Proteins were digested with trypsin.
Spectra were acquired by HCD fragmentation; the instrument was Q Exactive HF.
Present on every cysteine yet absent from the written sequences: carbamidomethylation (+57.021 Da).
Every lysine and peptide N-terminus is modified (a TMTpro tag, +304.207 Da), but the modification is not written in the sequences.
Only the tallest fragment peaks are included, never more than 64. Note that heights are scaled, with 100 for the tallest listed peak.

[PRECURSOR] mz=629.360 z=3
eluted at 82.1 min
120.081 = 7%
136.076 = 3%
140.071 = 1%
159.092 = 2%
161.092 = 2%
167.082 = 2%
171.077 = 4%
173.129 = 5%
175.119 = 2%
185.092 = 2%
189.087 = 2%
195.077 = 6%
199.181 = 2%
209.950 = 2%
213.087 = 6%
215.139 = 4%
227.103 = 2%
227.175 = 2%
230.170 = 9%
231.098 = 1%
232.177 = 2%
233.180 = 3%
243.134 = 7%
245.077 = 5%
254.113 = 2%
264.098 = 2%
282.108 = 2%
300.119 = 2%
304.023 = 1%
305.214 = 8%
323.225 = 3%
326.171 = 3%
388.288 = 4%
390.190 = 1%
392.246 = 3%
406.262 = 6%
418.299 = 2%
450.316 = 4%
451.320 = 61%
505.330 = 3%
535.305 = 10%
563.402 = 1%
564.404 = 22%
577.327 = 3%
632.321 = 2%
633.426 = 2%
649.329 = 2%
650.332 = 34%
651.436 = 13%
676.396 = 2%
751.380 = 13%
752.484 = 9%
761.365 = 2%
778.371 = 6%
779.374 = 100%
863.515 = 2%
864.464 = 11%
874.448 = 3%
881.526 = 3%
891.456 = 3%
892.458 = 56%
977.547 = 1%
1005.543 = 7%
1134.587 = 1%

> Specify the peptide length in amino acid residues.
Length: 11 residues.

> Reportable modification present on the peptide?
No reportable modification.

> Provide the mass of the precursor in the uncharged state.
Take the m/z, subtract 1.00728, multiply what remains by 3, and you get 1885.058 Da.

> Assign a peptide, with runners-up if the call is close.
TEDELLETSLK
Posterior probability: 0.99

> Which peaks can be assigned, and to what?
161.092 -> int TS-CO; 171.077 -> int TS-H2O; 189.087 -> int TS; 199.181 -> int LL-CO; 213.087 -> int ET-H2O; 215.139 -> int EL-CO; 227.175 -> int LL; 231.098 -> int ET; 243.134 -> int EL; 245.077 -> int ED; 305.214 -> cleaved tag; 406.262 -> b1; 451.320 -> y1; 535.305 -> b2; 564.404 -> y2; 632.321 -> b3-H2O; 633.426 -> y3-H2O; 650.332 -> b3; 651.436 -> y3; 751.380 -> a4; 752.484 -> y4; 761.365 -> b4-H2O; 779.374 -> b4; 863.515 -> y5-H2O; 864.464 -> a5; 874.448 -> b5-H2O; 881.526 -> y5; 892.458 -> b5; 977.547 -> a6; 1005.543 -> b6; 1134.587 -> b7

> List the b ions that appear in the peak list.
b1, b2, b3, b4, b5, b6 and b7.

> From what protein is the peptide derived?
Carboxylesterase 1D (Ces1d, P16303), residues 289 to 299; number of other genes with the same peptide: 2.

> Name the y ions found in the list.
y1, y2, y3, y4 and y5.

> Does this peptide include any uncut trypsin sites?
No.